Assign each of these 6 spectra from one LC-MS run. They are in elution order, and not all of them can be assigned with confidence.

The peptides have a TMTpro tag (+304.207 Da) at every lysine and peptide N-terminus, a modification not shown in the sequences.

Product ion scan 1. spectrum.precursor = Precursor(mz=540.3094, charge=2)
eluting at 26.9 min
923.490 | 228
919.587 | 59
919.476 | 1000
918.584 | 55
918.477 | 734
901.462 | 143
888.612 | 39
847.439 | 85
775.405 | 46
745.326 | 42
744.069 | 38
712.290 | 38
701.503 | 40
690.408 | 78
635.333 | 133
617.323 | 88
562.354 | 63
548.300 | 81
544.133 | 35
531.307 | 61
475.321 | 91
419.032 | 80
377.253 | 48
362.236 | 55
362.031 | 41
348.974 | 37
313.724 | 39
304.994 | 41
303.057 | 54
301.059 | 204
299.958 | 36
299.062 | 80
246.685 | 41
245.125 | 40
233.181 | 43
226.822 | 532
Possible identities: {"GLSQQSR": "85%"}
Chemical formula: C38[13C]7H79N13[15N]2O15
Precursor neutral mass: 1078.604 Da
Fragment assignments: 475.32: b2, 690.41: b4, 562.35: b3, 531.31: precursor-H2O^2, 362.24: b1, 245.13: y2-NH3

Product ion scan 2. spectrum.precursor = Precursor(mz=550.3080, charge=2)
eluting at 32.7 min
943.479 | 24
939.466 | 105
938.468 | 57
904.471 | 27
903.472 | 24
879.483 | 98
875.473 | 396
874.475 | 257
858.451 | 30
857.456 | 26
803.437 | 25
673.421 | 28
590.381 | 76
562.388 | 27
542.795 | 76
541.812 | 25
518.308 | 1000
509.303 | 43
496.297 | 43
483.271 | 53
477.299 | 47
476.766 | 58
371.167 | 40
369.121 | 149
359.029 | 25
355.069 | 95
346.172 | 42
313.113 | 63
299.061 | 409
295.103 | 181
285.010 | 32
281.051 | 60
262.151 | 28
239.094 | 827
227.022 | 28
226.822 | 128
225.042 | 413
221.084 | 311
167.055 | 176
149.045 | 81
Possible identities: {"TALM(ox)TSR": "90%"}
Chemical formula: C39[13C]7H83N11[15N]2O15S
Precursor neutral mass: 1098.601 Da
Fragment assignments: 518.31: precursor-CH4SO^2, 590.38: b3, 477.30: b2, 346.17: y3-NH3, 673.42: b4-CH4SO, 262.15: y2, 562.39: a3

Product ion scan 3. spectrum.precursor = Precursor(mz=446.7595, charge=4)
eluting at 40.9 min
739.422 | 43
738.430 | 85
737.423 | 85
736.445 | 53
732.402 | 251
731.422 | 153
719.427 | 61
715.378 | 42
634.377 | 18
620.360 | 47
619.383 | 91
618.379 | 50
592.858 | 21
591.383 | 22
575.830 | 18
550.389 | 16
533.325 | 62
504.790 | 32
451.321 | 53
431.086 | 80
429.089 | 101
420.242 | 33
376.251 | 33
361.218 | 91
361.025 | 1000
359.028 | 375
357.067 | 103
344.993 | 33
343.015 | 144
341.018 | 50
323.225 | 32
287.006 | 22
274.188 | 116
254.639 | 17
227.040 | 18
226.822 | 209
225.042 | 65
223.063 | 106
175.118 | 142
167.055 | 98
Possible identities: {"DLTAADGQTRK": "90%"}
Chemical formula: C63[13C]14H132N18[15N]4O25
Precursor neutral mass: 1783.009 Da
Fragment assignments: 533.33: b2, 451.32: y1, 420.24: b1, 504.79: y6^2, 575.83: y8^2, 634.38: b3

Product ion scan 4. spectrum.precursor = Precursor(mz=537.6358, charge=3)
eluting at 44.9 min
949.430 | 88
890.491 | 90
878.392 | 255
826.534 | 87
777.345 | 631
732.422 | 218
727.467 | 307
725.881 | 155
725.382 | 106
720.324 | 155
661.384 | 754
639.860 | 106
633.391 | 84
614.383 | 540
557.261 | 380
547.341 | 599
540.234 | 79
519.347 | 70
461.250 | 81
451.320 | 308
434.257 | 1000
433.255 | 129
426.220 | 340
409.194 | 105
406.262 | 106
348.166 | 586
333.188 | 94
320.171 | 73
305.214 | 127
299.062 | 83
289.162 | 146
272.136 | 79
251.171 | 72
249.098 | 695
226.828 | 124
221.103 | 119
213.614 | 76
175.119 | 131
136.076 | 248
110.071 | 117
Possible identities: {"RGGVVQYVDASR": "60%"}
Precursor neutral mass: 1609.886 Da
Fragment assignments: 136.08: Y immonium, 175.12: y1, 305.21: intact tag, 639.86: b9^2, 333.19: y3

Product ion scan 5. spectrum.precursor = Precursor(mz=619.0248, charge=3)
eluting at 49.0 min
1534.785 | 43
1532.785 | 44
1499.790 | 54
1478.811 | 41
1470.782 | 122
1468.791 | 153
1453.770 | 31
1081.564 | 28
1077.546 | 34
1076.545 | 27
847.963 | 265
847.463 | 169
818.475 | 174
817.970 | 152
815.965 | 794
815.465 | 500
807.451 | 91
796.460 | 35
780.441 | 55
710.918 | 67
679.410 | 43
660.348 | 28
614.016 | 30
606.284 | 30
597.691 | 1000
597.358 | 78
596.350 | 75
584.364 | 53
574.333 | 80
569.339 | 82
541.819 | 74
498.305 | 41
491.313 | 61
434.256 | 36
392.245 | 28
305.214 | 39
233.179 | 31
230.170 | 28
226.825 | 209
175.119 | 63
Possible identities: {"EKESLPQM(ox)LR": "90%"}
Chemical formula: C68[13C]14H141N17[15N]4O24S
Precursor neutral mass: 1854.053 Da
Fragment assignments: 597.69: precursor-CH4SO^3, 596.35: y5-CH4SO, 541.82: b4^2, 710.92: b7^2, 175.12: y1, 498.31: b3^2, 305.21: intact tag, 434.26: b1, 660.35: y5

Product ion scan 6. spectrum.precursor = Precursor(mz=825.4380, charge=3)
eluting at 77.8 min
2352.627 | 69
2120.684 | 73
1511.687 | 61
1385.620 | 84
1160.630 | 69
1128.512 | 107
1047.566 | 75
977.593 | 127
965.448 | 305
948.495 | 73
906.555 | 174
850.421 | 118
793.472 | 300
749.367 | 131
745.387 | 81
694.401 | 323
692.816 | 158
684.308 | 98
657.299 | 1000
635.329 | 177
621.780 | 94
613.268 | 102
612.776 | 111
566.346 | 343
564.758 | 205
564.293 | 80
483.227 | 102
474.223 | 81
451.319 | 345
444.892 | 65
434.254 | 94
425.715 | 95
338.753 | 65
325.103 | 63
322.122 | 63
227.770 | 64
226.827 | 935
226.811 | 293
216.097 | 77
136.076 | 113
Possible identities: {"SGDANTDYNAAIALVQDK": "99%"}
Chemical formula: C94[13C]14H174N24[15N]4O37
Precursor neutral mass: 2473.292 Da
Fragment assignments: 451.32: y1, 566.35: y2, 694.40: y3, 965.45: b7, 793.47: y4, 635.33: b4, 906.56: y5, 749.37: b5, 977.59: y6, 850.42: b6, 136.08: Y immonium, 1128.51: b8, 564.29: b3

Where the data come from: Peptides were produced with trypsin as the protease. Acquisition was done on Orbitrap Fusion Lumos.